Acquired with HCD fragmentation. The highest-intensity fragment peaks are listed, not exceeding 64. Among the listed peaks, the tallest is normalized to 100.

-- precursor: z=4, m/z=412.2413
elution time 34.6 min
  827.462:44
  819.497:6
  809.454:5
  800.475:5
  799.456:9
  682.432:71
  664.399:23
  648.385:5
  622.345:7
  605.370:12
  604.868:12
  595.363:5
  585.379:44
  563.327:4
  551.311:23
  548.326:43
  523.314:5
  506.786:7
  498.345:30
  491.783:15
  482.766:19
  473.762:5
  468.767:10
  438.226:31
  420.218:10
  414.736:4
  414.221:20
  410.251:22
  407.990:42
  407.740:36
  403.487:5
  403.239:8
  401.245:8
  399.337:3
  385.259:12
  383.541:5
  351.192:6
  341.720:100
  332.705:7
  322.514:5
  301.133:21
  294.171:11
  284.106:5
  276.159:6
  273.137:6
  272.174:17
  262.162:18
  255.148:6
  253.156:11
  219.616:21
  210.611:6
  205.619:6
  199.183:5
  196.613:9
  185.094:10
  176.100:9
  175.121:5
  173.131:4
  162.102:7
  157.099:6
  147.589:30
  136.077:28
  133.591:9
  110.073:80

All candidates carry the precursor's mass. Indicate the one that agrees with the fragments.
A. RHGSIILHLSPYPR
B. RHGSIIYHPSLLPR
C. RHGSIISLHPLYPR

Choice B (RHGSIIYHPSLLPR). Matched b and y ions stand at 15 for A, 25 for B and 15 for C.

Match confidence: confident
Peak labels:
- 341.72: y(6)²⁺
- 110.07: imm(H)
- 682.43: y(6)
- 585.38: y(5)
- 827.46: b(7)
- 548.33: y(9)²⁺
- 407.99: precursor-NH3⁴⁺
- 407.74: precursor-H2O⁴⁺
- 438.23: b(4)
- 147.59: b(2)²⁺
- 498.35: y(4)
- 136.08: imm(Y)
- 664.40: b(6)
- 551.31: b(5)
- 410.25: y(7)²⁺
- 301.13: internal YH
- 219.62: b(4)²⁺
- 414.22: internal IYH
- 482.77: b(8)²⁺
- 272.17: y(2)
- 491.78: y(8)²⁺
- 605.37: y(10)²⁺+i
- 385.26: y(3)
- 604.87: y(10)²⁺
- 294.17: b(2)
- 420.22: b(4)-H2O
- 185.09: internal PS
- 176.10: b(3)²⁺
- 401.25: y(7)-H2O²⁺
- 332.71: b(6)²⁺
- 622.35: b(11)-H2O²⁺
- 273.14: internal YH-CO
- 255.15: y(2)-NH3
- 819.50: y(7)
- 351.19: b(3)
- 157.10: internal PS-CO
- 276.16: b(5)²⁺
- 210.61: b(4)-H2O²⁺
- 473.76: b(8)-H2O²⁺
- 809.45: b(7)-H2O
- 383.54: b(10)³⁺
- 175.12: y(1)
- 648.39: y(11)²⁺
- 523.31: a(5)